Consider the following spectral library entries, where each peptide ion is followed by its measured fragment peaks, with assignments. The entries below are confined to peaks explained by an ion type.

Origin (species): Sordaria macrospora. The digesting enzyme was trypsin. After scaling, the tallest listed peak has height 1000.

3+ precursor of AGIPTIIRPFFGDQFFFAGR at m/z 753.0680
175.119 289 "y1"
232.141 71 "y2"
242.150 159 "b3"
294.181 181 "int(IPT-H2O)"
303.178 216 "y3"
312.191 185 "int(IPT)"
425.275 58 "int(IPTI)"
450.244 636 "y4"
597.315 1000 "y5"
744.386 655 "y6"
852.934 118 "y14 2+"
855.411 113 "y7-NH3"
872.444 565 "y7"
904.471 391 "b16 2+"
909.472 285 "y15 2+"
951.498 66 "y16-NH3 2+"
959.994 337 "y16 2+"
987.475 82 "y8"
1008.514 469 "y17 2+"
1044.478 89 "y9"
1435.665 240 "y12"
1998.019 200 "y17-H2O"
How sure: 99%

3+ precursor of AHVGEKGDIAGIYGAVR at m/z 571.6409
136.075 432 "imm. Y"
175.118 142 "y1"
181.108 136 "a2"
201.123 77 "int(DI-CO)"
209.103 819 "b2"
229.118 87 "int(DI)"
286.139 45 "int(VGE)"
308.170 265 "b3"
345.223 40 "y3"
397.692 151 "b8 2+"
402.245 415 "y4"
414.231 36 "int(VGEK)"
494.235 74 "b5"
548.283 49 "y5-NH3"
565.309 1000 "y5"
610.344 53 "y12 2+"
622.327 39 "b6"
678.396 145 "y6"
679.357 41 "b7"
735.414 988 "y7"
752.904 132 "y15 2+"
776.363 51 "b8-H2O"
794.377 195 "b8"
806.450 721 "y8"
879.466 208 "a9"
907.454 93 "b9"
919.532 172 "y9"
978.494 61 "b10"
1034.562 64 "y10"
1035.519 250 "b11"
1091.581 254 "y11"
1405.741 109 "y14"
How sure: 99%

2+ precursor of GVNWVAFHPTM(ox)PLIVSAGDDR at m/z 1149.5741
159.092 21 "imm. W"
175.119 141 "y1"
235.119 50 "int(HP)"
271.140 118 "b3"
273.136 17 "int(NW-CO)"
285.135 29 "int(FH)"
290.146 258 "y2"
301.130 31 "int(NW)"
356.174 44 "int(AFH)"
400.199 51 "int(VNW)"
429.224 93 "a4"
457.220 105 "b4"
462.195 22 "y4"
539.264 54 "b5-NH3"
556.289 49 "b5"
599.328 18 "a6"
610.299 57 "b6-NH3"
620.263 102 "y6"
627.322 80 "b6"
719.329 103 "y7"
757.371 76 "b7-NH3"
774.391 93 "b7"
832.414 22 "y8"
883.460 203 "b16 2+"
894.430 48 "b8-NH3"
911.450 431 "b8"
1042.555 192 "y10"
1141.063 29 "parent-NH3 2+"
1226.629 57 "y12-CH4SO"
1323.689 1000 "y13-CH4SO"
1387.685 505 "y13"
1460.750 123 "y14-CH4SO"
1524.751 119 "y14"
1607.810 85 "y15-CH4SO"
1671.825 23 "y15"
1678.864 72 "b15"
1742.871 88 "y16"
1945.008 68 "b19-CH4SO"
2008.974 30 "b19"
How sure: 99%

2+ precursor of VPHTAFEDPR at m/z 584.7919
110.071 76 "imm. H"
169.134 26 "a2"
175.119 71 "y1"
197.129 16 "b2"
235.119 60 "int(PH)"
239.114 80 "int(HT)"
254.161 19 "y2-H2O"
255.145 30 "y2-NH3"
272.172 1000 "y2"
310.150 11 "int(HTA)"
316.178 21 "b3-H2O"
334.186 35 "b3"
336.167 11 "int(PHT)"
435.233 13 "b4"
506.272 10 "b5"
734.347 25 "y6"
835.394 54 "y7"
879.397 30 "b8-H2O"
897.413 83 "b8"
972.452 32 "y8"
How sure: 99%

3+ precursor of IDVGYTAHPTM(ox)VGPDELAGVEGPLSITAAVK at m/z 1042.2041
229.118 82 "b2"
242.150 26 "int(LAG)"
246.181 26 "y2"
270.108 56 "int(GPD)"
320.161 33 "int(VGY)"
342.130 131 "int(PDE)"
388.254 54 "y4"
399.151 88 "int(GPDE)"
455.216 75 "int(PDEL)"
489.303 132 "y5"
583.272 27 "int(PDELAG)"
602.383 55 "y6"
689.416 144 "y7"
719.354 209 "b14-H2O 2+"
785.868 33 "b15 2+"
841.385 44 "b16-H2O 2+"
857.411 149 "b8"
899.556 530 "y9"
956.584 1000 "y10"
1067.603 79 "y11-H2O"
1085.622 907 "y11"
1184.701 101 "y12"
1202.546 127 "b11"
1241.715 813 "y13"
1301.619 178 "b12"
1312.752 460 "y14"
1358.645 290 "b13"
1425.826 31 "y15"
1699.759 325 "b16"
How sure: 99%

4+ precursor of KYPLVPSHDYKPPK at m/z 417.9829
129.102 529 "y1-H2O"
136.076 163 "imm. Y"
147.113 156 "y1"
226.154 131 "y2-H2O"
244.165 301 "y2"
292.166 93 "b2"
310.213 81 "int(PLV)"
323.207 129 "y3-H2O"
340.125 79 "int(SHD)"
341.218 1000 "y3"
349.712 115 "b6 2+"
374.207 128 "y6 2+"
433.731 96 "y7-H2O 2+"
437.176 261 "int(PSHD)"
474.307 260 "a4"
485.278 229 "b4-NH3"
502.302 974 "b4"
632.372 126 "y5"
698.417 722 "b6"
728.335 127 "int(PSHDYK)"
747.406 317 "y6"
884.467 479 "y7"
971.493 460 "y8"
1050.530 187 "y9-H2O"
1068.544 783 "y9"
How sure: 99%